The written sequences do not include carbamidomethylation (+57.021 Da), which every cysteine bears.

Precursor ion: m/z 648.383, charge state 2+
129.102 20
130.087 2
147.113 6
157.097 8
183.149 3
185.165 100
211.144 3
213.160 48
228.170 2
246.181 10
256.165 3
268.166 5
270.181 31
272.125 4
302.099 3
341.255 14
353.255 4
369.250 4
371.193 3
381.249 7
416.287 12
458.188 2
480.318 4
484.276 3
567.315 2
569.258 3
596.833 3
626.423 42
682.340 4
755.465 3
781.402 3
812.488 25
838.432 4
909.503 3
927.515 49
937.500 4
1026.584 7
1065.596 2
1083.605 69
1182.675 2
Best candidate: LVGVDGEPIGIVK
Estimated probability: 0.99
Calculated mass: 1294.7497 Da; Share of listed intensity explained: 95%; Bonds covered: 11 of 12; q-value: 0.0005; Source protein: Translation initiation factor IF-3 (infC, Q2SVD9); Organism: Burkholderia thailandensis
Ions assigned:
129.102 20 y1-18
130.087 2 y1-17
147.113 6 y1
157.097 8 internal-VG
183.149 3 internal-PI-28
185.165 100 a2
211.144 3 internal-PI
213.160 48 b2
228.170 2 y2-18
246.181 10 y2
256.165 3 internal-VGV
268.166 5 internal-PIG
270.181 31 b3
272.125 4 internal-GVD
302.099 3 internal-DGE
341.255 14 y3-18
353.255 4 unassigned
369.250 4 b4
371.193 3 internal-VGVD
381.249 7 internal-PIGI
416.287 12 y4
458.188 2 unassigned
480.318 4 internal-PIGIV
484.276 3 b5
567.315 2 unassigned
569.258 3 unassigned
596.833 3 unassigned
626.423 42 y6
682.340 4 unassigned
755.465 3 y7
781.402 3 unassigned
812.488 25 y8
838.432 4 unassigned
909.503 3 y9-18
927.515 49 y9
937.500 4 b10
1026.584 7 y10
1065.596 2 y11-18
1083.605 69 y11
1182.675 2 y12

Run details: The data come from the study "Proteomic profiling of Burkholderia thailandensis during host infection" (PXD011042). Species listed for the study: Homo sapiens and Burkholderia thailandensis. Sample conditions: extract: total lysate (input); fraction: gel band 9. The protease here was trypsin. The mass spectrometer used for acquisition was Q Exactive.